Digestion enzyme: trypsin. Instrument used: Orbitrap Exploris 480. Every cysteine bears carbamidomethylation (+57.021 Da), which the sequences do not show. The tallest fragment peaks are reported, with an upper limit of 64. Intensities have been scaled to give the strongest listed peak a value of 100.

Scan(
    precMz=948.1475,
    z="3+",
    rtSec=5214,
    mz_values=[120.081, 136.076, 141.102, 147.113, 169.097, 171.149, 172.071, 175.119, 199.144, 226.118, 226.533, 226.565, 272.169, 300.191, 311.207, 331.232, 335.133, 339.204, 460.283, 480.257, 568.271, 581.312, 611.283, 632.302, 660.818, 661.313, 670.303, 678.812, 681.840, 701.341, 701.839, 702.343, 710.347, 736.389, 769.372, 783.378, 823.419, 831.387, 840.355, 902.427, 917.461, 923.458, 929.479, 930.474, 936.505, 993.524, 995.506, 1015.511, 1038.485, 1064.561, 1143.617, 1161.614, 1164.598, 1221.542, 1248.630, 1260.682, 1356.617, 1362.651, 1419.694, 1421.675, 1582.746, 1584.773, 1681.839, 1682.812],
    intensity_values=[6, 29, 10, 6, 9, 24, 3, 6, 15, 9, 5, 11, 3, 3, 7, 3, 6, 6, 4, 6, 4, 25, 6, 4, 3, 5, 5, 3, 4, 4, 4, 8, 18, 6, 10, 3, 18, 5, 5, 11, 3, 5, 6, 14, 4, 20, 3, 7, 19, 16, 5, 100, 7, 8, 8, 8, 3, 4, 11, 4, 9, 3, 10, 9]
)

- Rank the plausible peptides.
  VVTDQTAAHDPLNGYVPAGISFEEALK (99%)

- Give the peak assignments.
  147.11 y1; 331.23 y3; 736.39 y6; 823.42 y7; 936.51 y8; 993.52 y9; 1064.56 y10; 1161.61 y11; 581.31 y11^2; 1260.68 y12; 199.14 b2; 300.19 b3; 923.46 b9; 1038.49 b10; 568.27 b11^2; 1248.63 b12; 1362.65 b13; 681.84 b13^2; 1419.69 b14; 710.35 b14^2; 1582.75 b15; 769.37 b8-NH3; 701.34 b14-H2O^2; 701.84 b14-NH3^2; 171.15 a2; 141.10 PA-CO internal; 169.10 PA internal; 172.07 NG internal; 226.12 PAG internal; 335.13 NGY internal; 339.20 PAGI internal; 120.08 immonium F; 136.08 immonium Y

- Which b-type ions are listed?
  b2, b3, b9, b10, b11, b12, b13, b14 and b15.

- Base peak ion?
  The peak at m/z 1161.614 is the ion y11, which here means the last 11 residues (PAGISFEEALK), charge 1+.